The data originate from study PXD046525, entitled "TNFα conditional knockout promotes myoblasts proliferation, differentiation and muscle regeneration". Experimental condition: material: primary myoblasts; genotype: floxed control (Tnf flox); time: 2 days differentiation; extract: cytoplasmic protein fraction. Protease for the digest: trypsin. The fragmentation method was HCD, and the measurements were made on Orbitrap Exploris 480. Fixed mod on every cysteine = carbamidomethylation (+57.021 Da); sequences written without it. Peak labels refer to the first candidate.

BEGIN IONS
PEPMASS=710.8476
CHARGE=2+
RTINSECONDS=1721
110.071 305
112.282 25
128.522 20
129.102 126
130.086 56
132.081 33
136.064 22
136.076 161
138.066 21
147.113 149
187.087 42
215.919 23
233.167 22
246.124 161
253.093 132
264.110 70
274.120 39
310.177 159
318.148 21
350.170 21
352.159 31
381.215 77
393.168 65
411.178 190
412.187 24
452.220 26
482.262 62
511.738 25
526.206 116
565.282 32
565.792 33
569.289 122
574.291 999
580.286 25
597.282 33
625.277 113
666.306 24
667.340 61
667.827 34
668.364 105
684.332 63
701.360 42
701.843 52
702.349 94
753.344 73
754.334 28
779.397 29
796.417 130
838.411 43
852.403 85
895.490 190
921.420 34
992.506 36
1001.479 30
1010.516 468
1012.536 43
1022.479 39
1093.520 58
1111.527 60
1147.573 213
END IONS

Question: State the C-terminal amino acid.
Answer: Lysine, symbol K.

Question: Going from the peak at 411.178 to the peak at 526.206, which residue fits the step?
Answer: A gap of 115.028 fits aspartate (D), residue mass 115.027.

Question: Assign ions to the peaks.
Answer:
- y10++, 574.29
- y9+, 1010.52
- imm(H), 110.07
- y10+, 1147.57
- b3+, 411.18
- y8+, 895.49
- a2+, 246.12
- imm(Y), 136.08
- y2+, 310.18
- y1+, 147.11
- int(HD), 253.09
- y7+, 796.42
- y1-H2O+, 129.10
- y5+, 569.29
- b4+, 526.21
- b5+, 625.28
- y6+, 668.36
- b7+, 852.40
- y3+, 381.22
- b3-H2O+, 393.17
- y4+, 482.26
- y11++, 667.34
- b10+, 1111.53
- b10-H2O+, 1093.52
- y1-NH3+, 130.09
- precursor-H2O++, 701.84
- b9-H2O+, 1022.48
- b2+, 274.12
- y9-H2O+, 992.51
- b8-H2O+, 921.42
- a5+, 597.28
- y10-H2O++, 565.28
- int(HDV), 352.16
- y7-NH3+, 779.40
- b9-H2O++, 511.74

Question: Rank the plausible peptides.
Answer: SWHDVQVSTAYK, probability 0.99

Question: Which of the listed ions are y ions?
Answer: y1, y2, y3, y4, y5, y6, y7, y8, y9, y10 and y11.